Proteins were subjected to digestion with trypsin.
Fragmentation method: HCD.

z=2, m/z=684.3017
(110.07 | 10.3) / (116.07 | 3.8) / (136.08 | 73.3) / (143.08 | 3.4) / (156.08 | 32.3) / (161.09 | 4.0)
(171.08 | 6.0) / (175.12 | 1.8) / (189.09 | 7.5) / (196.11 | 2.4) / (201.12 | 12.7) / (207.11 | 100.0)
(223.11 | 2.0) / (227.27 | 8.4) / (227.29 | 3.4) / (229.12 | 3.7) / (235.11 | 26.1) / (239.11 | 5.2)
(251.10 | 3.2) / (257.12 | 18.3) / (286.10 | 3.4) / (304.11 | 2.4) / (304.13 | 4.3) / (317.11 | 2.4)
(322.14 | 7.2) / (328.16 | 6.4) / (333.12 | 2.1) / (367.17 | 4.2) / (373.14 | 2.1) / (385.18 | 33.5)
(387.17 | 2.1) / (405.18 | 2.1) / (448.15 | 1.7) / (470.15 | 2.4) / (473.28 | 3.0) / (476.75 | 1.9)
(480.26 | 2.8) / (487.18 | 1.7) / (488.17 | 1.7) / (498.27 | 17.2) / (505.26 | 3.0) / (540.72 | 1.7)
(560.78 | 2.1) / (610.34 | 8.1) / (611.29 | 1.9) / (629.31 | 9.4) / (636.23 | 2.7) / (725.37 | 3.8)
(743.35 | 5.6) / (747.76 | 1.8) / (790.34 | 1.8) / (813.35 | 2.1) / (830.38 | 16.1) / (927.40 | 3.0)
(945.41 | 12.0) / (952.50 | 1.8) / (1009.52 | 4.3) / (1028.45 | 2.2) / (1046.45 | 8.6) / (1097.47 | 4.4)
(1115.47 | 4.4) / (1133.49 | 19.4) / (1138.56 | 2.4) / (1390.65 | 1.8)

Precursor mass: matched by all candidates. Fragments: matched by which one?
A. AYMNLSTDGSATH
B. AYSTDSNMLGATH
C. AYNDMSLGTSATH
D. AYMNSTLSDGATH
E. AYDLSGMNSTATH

B

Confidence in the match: 0.99
Assigned peaks: y1 = 156.08, y2 = 257.12, y3 = 328.16, y4 = 385.18, y5 = 498.27, y6 = 629.31, y7 = 743.35, y8 = 830.38, y9 = 945.41, y10 = 1046.45, y11 = 1133.49, b2 = 235.11, b3 = 322.14, y2-H2O = 239.11, y4-H2O = 367.17, y5-H2O = 480.26, y6-H2O = 611.29, y8-NH3 = 813.35, y9-H2O = 927.40, y10-H2O = 1028.45, y11-H2O = 1115.47, b3-H2O = 304.13, b4-H2O = 405.18, a2 = 207.11, int(ST-CO) = 161.09, int(ST-H2O) = 171.08, int(ST) = 189.09, int(YS-CO) = 223.11, int(YS) = 251.10, int(STD-H2O) = 286.10, int(STD) = 304.11, int(DSN) = 317.11, int(SNM) = 333.12, int(DSNM) = 448.15, immonium H = 110.07, immonium Y = 136.08